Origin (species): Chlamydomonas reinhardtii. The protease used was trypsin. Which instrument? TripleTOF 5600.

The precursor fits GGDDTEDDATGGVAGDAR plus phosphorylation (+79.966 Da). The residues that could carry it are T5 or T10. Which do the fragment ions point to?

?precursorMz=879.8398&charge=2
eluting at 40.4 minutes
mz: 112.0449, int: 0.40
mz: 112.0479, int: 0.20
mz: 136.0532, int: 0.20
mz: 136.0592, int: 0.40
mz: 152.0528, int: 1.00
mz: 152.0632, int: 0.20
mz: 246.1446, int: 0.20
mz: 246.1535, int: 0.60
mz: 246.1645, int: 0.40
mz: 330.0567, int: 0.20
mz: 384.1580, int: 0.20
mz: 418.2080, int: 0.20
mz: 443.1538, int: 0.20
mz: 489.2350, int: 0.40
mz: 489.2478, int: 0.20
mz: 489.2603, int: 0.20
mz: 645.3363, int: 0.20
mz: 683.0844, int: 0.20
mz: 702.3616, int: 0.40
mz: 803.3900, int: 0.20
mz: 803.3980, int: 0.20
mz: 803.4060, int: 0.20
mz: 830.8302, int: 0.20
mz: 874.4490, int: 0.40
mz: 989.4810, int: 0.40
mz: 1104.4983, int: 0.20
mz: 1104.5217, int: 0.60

T5 is the site: GGDDT[Phospho]EDDATGGVAGDAR. y9 at 803.3980, y10 at 874.4490 and y11 at 989.4810 can be explained by T5 but not by T10.

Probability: 99%
Peak identities: 246.1535 = y2, 418.2080 = y4, 489.2478 = y5, 645.3363 = y7, 702.3616 = y8, 803.3980 = y9, 830.8302 = p-H3PO4 2+, 874.4490 = y10, 989.4810 = y11, 1104.4983 = y12